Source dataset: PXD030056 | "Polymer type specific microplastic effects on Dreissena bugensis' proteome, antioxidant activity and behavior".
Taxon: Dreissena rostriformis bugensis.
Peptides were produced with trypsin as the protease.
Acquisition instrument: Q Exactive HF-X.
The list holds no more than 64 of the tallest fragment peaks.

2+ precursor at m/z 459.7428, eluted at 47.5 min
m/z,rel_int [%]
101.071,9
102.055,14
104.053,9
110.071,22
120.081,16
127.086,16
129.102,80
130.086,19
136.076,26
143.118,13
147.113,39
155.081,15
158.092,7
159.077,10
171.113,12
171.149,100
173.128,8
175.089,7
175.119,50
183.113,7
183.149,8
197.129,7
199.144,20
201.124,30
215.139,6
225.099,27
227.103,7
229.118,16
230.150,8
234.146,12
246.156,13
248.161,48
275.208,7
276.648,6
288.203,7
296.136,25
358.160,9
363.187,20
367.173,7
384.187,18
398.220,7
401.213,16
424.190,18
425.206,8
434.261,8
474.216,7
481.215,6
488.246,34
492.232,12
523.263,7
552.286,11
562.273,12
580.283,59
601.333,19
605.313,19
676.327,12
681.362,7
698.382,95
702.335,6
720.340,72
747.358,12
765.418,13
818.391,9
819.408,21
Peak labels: 147.113 [y1] | 248.161 [y2] | 363.187 [y3] | 492.232 [y4] | 605.313 [y5] | 720.340 [y6] | 819.408 [y7] | 199.144 [b2] | 129.102 [y1-H2O] | 130.086 [y1-NH3] | 230.150 [y2-H2O] | 474.216 [y4-H2O] | 702.335 [y6-H2O] | 171.149 [a2] | 358.160 [internal DLE] | 102.055 [immonium E]
Possible sequences: {"VVDLEDTK": "99%"}
Mods: none
Chemical formula: C39H67N9O16
Theoretical neutral mass: 917.4706 Da
Precursor error: +0.5 ppm
Intensity explained: 39%
Backbone bonds with an ion: 7 of 7
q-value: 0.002
From protein: 15-oxoprostaglandin 13-reductase (DPMN_053644, A0A9D4CP60)
Residues: 341-348
Neutral mass: 917.471 Da
Residues whose order the peaks leave open: none